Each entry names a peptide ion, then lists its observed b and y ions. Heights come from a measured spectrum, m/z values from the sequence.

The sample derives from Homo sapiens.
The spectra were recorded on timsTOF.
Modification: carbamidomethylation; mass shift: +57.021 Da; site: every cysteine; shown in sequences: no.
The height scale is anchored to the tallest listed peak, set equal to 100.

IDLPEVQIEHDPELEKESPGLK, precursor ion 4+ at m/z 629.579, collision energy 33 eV
229.118	54	b2
342.202	82	b3
501.303	43	y5
613.835	100	y11^2+
667.366	9	b6
739.878	50	y13^2+
860.941	83	y15^2+
887.483	57	y8
974.505	53	y17^2+
1000.567	27	y9
1039.026	61	y18^2+
1087.552	55	y19^2+

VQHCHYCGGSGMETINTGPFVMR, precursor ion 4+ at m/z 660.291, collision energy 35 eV
306.159	17	y2
353.689	23	y6^2+
365.193	36	b3
405.228	28	y3
493.192	10	b7^2+
525.224	22	b4
552.296	40	y4
593.729	57	b10^2+
622.240	100	b11^2+
649.349	57	y5
662.283	16	b5
687.760	37	b12^2+
706.370	32	y6
752.282	27	b13^2+
802.806	37	b14^2+
807.418	29	y7
825.346	27	b6
921.461	22	y8
1034.545	17	y9
1135.593	22	y10
1186.452	10	b10
1374.514	27	b12

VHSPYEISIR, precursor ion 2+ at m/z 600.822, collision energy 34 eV
237.135	37	b2
488.319	37	y4
713.325	46	b6
780.425	53	y6
877.478	100	y7
964.510	76	y8

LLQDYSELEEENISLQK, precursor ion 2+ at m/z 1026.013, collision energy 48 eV
470.261	100	b4
475.287	22	y4
588.372	58	y5
633.324	81	b5
702.414	35	y6
720.356	59	b6
831.457	52	y7
849.399	40	b7
960.500	40	y8
962.483	50	b8
1089.542	62	y9
1091.526	51	b9
1202.626	61	y10
1418.701	21	y12

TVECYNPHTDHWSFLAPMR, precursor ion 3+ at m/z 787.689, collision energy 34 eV
330.166	73	b3
490.197	38	b4
587.333	76	y5
749.356	68	y12^2+
797.883	68	y13^2+
821.434	19	y7
936.436	100	y15^2+
1007.513	51	y8
1016.451	48	y16^2+